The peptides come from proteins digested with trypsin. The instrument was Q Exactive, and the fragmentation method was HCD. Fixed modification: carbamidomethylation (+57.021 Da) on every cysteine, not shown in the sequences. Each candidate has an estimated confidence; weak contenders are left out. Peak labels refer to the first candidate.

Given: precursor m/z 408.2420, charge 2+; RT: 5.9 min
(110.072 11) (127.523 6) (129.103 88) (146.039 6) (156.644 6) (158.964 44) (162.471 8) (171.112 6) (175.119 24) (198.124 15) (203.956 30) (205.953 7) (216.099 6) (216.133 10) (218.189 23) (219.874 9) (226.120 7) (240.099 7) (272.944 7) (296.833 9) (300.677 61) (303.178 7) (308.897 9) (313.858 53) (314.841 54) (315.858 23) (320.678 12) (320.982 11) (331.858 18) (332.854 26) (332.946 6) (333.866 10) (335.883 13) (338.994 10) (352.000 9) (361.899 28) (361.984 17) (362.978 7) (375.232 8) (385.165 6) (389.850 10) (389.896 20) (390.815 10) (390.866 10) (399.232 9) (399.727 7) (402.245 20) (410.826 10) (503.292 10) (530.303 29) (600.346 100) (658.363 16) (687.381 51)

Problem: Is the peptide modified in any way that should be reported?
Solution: None.

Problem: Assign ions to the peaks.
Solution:
175.119,y1
375.232,y3
503.292,y4
600.346,y5
300.677,y5^2
687.381,y6
216.133,b2
198.124,b2-H2O
399.232,parent-H2O^2
399.727,parent-NH3^2

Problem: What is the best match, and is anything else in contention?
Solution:
* KSPQVTR (0.98)

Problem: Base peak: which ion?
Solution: At m/z 600.346: y5, corresponding to the last 5 residues (PQVTR), charge 1+.